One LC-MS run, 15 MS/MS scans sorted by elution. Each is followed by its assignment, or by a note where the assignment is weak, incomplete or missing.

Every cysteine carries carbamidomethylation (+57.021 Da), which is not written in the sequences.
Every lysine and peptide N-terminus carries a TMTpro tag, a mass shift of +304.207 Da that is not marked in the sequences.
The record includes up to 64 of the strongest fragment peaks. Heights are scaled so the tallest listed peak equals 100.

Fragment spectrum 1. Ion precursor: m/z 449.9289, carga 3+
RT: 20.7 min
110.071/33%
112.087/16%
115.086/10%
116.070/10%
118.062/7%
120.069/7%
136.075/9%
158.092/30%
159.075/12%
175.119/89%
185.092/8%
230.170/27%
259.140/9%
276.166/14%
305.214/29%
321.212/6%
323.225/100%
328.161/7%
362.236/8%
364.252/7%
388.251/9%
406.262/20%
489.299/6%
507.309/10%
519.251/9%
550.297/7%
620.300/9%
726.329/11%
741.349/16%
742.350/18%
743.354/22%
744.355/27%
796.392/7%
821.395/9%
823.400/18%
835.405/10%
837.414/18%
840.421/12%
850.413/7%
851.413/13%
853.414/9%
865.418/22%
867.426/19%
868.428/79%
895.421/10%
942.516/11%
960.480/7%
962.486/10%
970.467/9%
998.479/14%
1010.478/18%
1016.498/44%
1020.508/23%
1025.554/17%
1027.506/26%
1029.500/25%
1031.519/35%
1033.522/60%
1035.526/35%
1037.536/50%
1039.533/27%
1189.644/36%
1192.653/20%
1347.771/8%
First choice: not identified

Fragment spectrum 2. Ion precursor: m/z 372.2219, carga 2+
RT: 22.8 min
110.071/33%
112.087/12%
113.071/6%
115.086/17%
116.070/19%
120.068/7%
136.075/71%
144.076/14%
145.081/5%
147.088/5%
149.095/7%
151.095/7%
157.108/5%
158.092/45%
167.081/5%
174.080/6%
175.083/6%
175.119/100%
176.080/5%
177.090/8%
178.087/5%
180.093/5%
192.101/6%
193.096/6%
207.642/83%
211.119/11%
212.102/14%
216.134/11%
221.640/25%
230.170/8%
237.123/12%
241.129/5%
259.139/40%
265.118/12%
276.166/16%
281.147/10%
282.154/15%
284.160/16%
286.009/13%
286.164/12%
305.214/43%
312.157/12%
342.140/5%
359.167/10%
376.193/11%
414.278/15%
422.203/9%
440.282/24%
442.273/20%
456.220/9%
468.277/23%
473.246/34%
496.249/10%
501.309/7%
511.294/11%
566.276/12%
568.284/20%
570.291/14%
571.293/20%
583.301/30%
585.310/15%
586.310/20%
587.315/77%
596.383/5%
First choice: unassigned

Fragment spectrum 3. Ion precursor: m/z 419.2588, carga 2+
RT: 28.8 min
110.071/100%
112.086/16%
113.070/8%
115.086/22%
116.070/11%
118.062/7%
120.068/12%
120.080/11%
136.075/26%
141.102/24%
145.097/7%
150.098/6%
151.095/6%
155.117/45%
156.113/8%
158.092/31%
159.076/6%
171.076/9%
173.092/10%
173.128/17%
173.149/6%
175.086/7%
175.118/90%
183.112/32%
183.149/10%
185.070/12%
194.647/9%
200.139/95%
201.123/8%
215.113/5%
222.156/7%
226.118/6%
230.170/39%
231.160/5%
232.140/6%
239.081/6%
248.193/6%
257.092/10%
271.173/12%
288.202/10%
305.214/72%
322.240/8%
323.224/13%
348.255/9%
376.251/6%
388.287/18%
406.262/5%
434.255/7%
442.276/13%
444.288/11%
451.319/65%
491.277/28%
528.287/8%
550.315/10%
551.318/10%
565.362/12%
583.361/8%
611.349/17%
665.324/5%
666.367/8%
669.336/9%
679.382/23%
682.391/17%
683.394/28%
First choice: unassigned

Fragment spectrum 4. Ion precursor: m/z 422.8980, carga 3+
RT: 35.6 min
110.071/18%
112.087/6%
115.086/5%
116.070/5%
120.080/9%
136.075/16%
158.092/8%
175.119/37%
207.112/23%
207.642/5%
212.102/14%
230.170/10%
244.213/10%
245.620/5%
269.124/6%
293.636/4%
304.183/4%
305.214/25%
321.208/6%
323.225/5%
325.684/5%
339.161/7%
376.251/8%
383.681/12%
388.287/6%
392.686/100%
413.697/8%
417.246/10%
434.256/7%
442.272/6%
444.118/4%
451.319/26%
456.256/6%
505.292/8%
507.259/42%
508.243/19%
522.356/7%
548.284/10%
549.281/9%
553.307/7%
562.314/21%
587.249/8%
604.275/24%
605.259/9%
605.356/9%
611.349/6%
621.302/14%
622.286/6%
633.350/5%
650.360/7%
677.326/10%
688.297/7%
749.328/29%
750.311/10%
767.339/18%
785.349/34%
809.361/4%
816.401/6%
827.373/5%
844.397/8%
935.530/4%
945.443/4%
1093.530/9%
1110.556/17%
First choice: EREMLER (confidence 50%); else EREMELR (confidence 35%)
The fragments do not clearly separate these candidates.
Fragment matches (best match): 175.119 is y1, 305.214 is cleaved tag, 417.246 is y3, 677.326 is y5, 548.284 is y4, 158.092 is y1-17, 434.256 is b1, 816.401 is y6-17, 112.087 is imm R-17

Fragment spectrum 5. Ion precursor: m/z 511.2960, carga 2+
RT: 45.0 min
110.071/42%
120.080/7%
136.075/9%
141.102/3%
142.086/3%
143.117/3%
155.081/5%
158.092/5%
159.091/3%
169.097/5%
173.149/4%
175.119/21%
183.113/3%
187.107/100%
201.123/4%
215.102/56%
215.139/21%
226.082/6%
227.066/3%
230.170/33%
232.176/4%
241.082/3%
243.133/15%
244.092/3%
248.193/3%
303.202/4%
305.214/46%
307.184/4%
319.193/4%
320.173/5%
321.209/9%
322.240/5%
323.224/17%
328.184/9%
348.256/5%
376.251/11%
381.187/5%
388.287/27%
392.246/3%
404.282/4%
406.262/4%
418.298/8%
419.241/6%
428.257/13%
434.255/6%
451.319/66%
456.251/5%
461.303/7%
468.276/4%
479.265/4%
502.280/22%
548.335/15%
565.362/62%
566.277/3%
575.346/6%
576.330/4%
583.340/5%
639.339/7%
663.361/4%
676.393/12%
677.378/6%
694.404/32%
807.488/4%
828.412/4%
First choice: no confident match

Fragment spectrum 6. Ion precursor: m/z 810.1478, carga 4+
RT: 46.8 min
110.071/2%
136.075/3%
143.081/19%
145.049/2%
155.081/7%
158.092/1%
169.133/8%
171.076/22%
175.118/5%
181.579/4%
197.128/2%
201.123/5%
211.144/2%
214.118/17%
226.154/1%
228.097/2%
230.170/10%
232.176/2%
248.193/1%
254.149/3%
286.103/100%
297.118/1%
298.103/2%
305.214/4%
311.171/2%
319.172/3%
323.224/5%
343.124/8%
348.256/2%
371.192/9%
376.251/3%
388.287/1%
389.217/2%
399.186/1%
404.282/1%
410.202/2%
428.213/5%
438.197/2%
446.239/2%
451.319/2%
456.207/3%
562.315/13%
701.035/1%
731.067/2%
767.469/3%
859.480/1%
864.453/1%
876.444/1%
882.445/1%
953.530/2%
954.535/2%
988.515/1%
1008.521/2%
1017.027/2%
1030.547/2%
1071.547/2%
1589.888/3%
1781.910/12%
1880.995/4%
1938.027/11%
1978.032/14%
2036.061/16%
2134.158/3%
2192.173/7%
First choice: unidentified

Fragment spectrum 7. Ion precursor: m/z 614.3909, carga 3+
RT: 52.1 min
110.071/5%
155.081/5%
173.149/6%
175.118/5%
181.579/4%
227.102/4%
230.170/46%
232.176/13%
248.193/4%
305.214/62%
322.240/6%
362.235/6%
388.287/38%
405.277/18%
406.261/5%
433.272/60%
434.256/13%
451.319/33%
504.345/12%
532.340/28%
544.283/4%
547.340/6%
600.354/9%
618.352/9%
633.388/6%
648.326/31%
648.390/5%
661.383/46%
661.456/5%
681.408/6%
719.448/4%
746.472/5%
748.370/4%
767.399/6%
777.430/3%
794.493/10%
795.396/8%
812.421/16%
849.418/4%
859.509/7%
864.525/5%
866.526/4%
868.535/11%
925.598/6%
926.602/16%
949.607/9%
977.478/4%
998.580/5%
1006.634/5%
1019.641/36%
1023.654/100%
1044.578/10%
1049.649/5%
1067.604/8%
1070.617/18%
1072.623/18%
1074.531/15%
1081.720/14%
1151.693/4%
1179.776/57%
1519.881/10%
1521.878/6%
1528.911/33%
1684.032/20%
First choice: no confident match

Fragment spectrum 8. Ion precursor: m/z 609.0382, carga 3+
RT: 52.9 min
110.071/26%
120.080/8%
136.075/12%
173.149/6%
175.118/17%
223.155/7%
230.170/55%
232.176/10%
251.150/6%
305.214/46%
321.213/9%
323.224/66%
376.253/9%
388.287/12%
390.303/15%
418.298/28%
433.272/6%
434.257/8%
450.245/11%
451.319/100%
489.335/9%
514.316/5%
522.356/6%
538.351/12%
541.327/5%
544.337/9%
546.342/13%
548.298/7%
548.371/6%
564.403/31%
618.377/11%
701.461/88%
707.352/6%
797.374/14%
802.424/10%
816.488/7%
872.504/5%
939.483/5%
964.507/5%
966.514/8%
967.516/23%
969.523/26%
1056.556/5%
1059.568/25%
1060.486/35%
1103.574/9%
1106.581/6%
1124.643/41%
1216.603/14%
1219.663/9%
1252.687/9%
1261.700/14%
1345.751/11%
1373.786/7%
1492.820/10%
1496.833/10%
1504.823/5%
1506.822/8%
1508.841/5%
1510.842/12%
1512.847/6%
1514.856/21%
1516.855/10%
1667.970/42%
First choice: no confident match

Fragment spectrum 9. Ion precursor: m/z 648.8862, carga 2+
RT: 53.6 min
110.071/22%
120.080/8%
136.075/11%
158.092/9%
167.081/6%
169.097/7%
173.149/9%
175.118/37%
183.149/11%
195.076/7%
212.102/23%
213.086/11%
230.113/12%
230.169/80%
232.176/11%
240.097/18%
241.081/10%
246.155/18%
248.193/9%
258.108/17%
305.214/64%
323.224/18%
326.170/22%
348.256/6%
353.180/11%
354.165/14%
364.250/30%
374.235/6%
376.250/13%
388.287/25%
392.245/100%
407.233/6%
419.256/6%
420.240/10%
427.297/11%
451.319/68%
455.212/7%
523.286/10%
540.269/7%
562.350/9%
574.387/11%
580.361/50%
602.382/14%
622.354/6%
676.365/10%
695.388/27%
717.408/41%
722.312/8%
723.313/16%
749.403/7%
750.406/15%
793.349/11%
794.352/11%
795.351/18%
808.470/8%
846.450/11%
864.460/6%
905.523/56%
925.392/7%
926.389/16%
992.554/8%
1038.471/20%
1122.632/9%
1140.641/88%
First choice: no confident match

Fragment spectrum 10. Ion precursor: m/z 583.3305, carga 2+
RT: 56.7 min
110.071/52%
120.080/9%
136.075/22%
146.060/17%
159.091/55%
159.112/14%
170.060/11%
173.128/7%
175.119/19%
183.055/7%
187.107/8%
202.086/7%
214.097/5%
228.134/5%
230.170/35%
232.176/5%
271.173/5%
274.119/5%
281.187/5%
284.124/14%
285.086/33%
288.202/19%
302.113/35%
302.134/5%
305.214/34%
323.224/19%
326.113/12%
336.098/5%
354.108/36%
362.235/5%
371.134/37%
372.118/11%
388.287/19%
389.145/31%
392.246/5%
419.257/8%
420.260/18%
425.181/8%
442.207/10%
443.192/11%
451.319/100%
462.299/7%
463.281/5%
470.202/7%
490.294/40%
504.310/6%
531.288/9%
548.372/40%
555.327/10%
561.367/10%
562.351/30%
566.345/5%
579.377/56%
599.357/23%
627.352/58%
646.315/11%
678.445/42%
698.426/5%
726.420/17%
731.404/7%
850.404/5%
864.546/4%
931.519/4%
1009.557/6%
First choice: unassigned

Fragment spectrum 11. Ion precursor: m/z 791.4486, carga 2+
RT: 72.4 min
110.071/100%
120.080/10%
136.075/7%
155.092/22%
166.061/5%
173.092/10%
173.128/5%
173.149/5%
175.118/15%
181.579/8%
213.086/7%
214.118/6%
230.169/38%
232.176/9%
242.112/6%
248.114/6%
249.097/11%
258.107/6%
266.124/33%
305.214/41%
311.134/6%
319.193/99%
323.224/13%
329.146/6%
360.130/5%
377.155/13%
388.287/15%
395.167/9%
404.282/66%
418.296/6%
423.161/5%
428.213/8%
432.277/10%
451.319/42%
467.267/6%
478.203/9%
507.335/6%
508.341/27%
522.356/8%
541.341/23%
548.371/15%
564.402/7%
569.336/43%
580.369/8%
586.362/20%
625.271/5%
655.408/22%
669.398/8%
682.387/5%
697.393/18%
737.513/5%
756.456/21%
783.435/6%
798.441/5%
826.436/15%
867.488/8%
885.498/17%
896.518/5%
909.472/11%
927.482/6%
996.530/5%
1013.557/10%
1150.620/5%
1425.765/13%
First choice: not identified

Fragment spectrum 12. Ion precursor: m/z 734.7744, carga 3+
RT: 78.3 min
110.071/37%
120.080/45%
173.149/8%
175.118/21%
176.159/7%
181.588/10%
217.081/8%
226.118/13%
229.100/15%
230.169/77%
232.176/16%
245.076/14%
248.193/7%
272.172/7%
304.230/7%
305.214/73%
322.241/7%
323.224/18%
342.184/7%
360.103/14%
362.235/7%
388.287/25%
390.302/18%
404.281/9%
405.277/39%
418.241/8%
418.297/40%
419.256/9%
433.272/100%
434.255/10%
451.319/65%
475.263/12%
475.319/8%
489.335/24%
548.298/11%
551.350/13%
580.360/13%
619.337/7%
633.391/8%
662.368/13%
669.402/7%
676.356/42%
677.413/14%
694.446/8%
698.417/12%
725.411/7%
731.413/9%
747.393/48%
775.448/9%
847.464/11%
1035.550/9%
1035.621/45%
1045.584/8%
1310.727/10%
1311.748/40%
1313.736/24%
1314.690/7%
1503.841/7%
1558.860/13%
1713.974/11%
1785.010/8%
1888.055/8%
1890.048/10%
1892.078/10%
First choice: LAPISEEGKPQLVGR (confidence 65%)
Fragment matches: 305.214 is cleaved tag, 418.297 is b1, 489.335 is b2, 175.118 is y1, 390.302 is a1, 551.350 is y7(2+), 1713.974 is y13, 1785.010 is y14, 1503.841 is y11, 669.402 is y6

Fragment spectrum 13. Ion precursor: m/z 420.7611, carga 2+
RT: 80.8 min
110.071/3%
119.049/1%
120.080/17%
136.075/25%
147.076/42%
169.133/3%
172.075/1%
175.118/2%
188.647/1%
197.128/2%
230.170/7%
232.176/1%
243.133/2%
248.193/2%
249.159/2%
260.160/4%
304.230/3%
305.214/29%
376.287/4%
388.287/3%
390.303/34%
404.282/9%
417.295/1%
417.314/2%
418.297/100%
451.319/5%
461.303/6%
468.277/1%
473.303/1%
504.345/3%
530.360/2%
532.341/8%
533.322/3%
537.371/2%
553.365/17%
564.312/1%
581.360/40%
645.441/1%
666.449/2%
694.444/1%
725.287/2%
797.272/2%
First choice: unassigned

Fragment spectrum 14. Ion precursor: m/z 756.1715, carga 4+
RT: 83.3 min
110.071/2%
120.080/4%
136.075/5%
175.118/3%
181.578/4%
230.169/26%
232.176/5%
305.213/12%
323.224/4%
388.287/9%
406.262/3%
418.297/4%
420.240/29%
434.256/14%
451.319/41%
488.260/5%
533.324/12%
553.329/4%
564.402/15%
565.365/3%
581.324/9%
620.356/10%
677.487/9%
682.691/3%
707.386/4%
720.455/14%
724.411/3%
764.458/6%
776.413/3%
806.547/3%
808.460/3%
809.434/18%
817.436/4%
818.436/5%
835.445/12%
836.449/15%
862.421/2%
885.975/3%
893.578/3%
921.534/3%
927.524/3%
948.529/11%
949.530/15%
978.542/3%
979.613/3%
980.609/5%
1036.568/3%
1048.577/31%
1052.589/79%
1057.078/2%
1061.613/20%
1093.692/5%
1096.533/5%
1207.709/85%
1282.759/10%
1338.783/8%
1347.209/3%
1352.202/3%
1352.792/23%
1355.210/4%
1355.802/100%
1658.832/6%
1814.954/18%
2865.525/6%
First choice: EFIDACLNKDPSFRPTAK (confidence 90%)
Fragment matches: 1207.709 is y8, 451.319 is y1, 809.434 is b4, 1814.954 is b10, 434.256 is b1, 720.455 is y4, 305.213 is cleaved tag, 581.324 is b2, 488.260 is PSFR internal, 120.080 is imm F, 553.329 is a2, 406.262 is a1
Probably co-isolated: DLSSQLLK [z=2] - 533.324 is b2, 564.402 is y2, 620.356 is b3, 677.487 is y3, 707.386 is b4, 835.445 is b5, 948.529 is b6, 979.613 is y6, 1061.613 is b7

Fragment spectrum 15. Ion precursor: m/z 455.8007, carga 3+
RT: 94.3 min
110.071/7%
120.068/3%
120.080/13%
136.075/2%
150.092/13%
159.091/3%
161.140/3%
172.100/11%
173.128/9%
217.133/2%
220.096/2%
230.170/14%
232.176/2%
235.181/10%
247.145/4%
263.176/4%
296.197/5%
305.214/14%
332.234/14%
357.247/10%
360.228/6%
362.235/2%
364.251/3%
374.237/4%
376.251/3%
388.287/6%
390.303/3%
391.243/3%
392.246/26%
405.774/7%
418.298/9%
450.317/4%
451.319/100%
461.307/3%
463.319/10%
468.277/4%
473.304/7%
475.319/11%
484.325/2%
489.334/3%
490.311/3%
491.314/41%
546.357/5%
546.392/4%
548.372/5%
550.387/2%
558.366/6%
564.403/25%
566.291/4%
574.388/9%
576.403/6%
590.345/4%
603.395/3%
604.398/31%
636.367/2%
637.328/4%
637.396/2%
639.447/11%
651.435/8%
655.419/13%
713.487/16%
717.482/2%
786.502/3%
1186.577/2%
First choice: no peptide assigned

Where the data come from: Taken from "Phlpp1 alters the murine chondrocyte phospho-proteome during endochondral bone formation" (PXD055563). Sample from Mus musculus. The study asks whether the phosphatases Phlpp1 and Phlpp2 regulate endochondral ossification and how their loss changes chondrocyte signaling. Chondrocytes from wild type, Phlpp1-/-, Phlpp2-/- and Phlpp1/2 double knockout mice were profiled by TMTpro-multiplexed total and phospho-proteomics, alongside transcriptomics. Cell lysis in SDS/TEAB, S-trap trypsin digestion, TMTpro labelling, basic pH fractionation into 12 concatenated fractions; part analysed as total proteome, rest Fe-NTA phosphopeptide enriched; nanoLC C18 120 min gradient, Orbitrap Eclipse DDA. Conditions of this sample: material: chondrocytes; extract: total protein (unenriched); fraction: 11. Protease: trypsin.